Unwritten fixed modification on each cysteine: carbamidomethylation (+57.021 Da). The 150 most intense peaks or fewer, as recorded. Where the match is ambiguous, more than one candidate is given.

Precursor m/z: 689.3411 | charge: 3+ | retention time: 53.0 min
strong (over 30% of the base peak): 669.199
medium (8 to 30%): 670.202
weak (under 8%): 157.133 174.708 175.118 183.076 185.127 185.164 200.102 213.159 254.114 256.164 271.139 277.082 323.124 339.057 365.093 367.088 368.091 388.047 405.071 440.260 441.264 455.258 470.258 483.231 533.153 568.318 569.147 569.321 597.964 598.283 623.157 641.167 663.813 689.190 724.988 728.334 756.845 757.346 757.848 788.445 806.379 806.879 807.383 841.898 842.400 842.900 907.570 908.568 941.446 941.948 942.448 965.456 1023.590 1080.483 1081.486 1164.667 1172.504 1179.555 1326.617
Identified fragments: a2 157.133 | y1 175.118 | b2 185.127 | b3 256.164 | y4 440.260 | y4 isotope 441.264 | b5 455.258 | y9^2 483.231 | y6 568.318 | y6 isotope 569.321 | y12^2 663.813 | y13^2 728.334 | y14^2 756.845 | y14^2 isotope 757.346 | y14^2 2nd isotope 757.848 | y15^2 806.379 | y15^2 isotope 806.879 | y15^2 2nd isotope 807.383 | y16^2 841.898 | y16^2 isotope 842.400 | y16^2 2nd isotope 842.900 | y18^2 941.446 | y18^2 isotope 941.948 | y18^2 2nd isotope 942.448 | y9 965.456 | y10 1080.483 | y10 isotope 1081.486 | y11 1179.555 | y12 1326.617
First choice: AIAQAVGEFVDHMEGAPPAR
Reliability: probable, 90%
Runners-up: none
Chemical formula: C90H140N26O28S
Matched intensity: 18%
Protein: Short-chain dehydrogenase/reductase SDR (ephD, I7G4S9)
Taxon: Mycolicibacterium smegmatis
Observed mass: 2065.001 Da
Order not shown by the fragments: A1-I2, H12-E14, G15-A16, P17-A19

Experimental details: Sample: Mycolicibacterium smegmatis. Sample conditions: material: cells; genotype: ApeB-FLAG; treatment: anhydrotetracycline induction; dose: 10 ng/mL anhydrotetracycline; time: stationary phase (24 h); medium: Middlebrook 7H9 with 0.2% glycerol and 0.05% Tween 80; extract: anti-FLAG immunoprecipitation eluate. The sample was digested using trypsin. The instrument in this experiment was Orbitrap Fusion Lumos; ions were fragmented by HCD.